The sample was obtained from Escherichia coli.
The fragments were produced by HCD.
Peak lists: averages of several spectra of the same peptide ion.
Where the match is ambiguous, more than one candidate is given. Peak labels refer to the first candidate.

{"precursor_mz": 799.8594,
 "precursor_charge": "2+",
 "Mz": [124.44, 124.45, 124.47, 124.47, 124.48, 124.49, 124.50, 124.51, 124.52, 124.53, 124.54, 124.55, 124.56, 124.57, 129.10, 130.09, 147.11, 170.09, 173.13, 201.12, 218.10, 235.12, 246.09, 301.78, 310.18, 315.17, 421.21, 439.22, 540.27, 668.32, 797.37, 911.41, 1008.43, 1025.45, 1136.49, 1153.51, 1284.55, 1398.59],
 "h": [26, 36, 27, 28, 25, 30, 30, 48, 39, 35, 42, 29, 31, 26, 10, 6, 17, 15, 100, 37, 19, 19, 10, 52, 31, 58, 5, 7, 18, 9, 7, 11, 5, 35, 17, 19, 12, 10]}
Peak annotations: [(147.11, "y(1) +K"), (310.18, "y(2) +Y"), (439.22, "y(3) +E"), (540.27, "y(4) +T"), (668.32, "y(5) +Q"), (797.37, "y(6) +E"), (911.41, "y(7) +N"), (1025.45, "y(8) +N"), (1153.51, "y(9) +Q"), (1284.55, "y(10) +M"), (1398.59, "y(11) +N"), (201.12, "b(2) +SI"), (315.17, "b(3) +N"), (129.10, "y(1)-H2O"), (130.09, "y(1)-NH3"), (421.21, "y(3)-H2O"), (1008.43, "y(8)-NH3"), (1136.49, "y(9)-NH3"), (173.13, "a(2)"), (218.10, "NM-CO internal"), (246.09, "NM internal")]
Candidate peptides:
1) SINMQNNEQTEYK (99%)
Molecular formula: C65H103N19O26S | Matched intensity: 45% | Cleavages seen: 11 of 12 | Residues the ladder does not order: S1-I2